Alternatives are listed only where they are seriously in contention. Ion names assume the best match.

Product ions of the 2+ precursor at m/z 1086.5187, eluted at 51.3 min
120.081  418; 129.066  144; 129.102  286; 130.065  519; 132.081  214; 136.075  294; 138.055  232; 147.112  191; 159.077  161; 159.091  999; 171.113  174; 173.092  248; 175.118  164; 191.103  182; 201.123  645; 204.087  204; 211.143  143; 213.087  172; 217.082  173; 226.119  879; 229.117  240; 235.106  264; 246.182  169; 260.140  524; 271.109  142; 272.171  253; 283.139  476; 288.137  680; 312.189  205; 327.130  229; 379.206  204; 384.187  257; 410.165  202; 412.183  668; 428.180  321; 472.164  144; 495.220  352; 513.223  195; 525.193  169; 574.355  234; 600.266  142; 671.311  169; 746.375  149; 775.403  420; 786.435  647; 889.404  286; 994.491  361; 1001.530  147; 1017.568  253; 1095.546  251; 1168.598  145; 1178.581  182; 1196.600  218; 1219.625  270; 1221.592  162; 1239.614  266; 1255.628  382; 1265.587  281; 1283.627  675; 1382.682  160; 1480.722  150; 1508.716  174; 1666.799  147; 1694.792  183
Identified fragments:
* 191.103 = y2 +TA
* 889.404 = y8
* 312.189 = b3 +TPI
* 746.375 = b6 +YRD
* 994.491 = b8 +TF
* 1095.546 = b9 +T
* 1196.600 = b10 +T
* 1283.627 = b11 +S
* 1508.716 = b13 +PQ
* 1694.792 = b15 +GE
* 173.092 = y2-H2O
* 1178.581 = b10-H2O
* 171.113 = a2
* 1168.598 = a10
* 1255.628 = a11
* 1666.799 = a15
* 283.139 = internal PQG
* 412.183 = internal PQGE
* 120.081 = Imm-F
* 136.075 = Imm-Y
* 159.091 = Imm-W
Match: TPIYRDTFTTSPQGETWTA
ID confidence: very high, 99%
Molecular formula: C97H142N24O33 | Calculated monoisotopic mass: 2171.0171 Da | Mass error: +2.6 ppm | Peptide ends: one end was not made by the enzyme

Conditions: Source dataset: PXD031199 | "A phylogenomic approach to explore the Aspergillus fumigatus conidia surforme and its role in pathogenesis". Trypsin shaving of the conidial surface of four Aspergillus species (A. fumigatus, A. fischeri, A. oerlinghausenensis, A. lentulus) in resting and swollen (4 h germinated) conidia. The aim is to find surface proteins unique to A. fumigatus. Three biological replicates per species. Conditions of this sample: material: conidial surface peptides (trypsin shaving); medium: potato dextrose agar. Cleavage enzyme: trypsin. The instrument used was Q Exactive HF.